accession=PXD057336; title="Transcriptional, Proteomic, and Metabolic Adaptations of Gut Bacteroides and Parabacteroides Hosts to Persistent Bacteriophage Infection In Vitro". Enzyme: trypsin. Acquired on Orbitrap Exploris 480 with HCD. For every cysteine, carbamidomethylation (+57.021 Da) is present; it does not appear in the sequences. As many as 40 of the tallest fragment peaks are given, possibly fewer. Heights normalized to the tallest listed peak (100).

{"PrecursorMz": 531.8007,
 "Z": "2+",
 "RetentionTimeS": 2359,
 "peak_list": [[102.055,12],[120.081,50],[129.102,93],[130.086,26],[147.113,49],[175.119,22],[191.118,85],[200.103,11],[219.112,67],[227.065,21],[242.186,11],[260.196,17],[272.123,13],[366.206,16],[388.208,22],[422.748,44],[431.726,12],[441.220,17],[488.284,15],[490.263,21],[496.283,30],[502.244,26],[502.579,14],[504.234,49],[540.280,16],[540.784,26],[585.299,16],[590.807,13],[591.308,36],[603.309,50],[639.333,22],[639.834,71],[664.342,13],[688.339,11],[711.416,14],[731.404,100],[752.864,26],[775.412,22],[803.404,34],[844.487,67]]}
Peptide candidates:
1. AFIKDNNIK [almost certain]
Chemical formula: C48H79N13O14
Bond coverage: 7 of 8
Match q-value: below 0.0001
Observed mass: 1061.587 Da
Interpreted peaks: y6 731.404 | y1-H2O 129.102 | a2 191.118 | b2 219.112 | y7 844.487 | imm F 120.081 | y5 603.309 | y1 147.113 | y7++ 422.748 | b7 803.404 | y8++ 496.283 | y1-NH3 130.086 | a7 775.412 | y2 260.196 | y6++ 366.206 | y5-H2O 585.299 | y4 488.284 | y2-H2O 242.186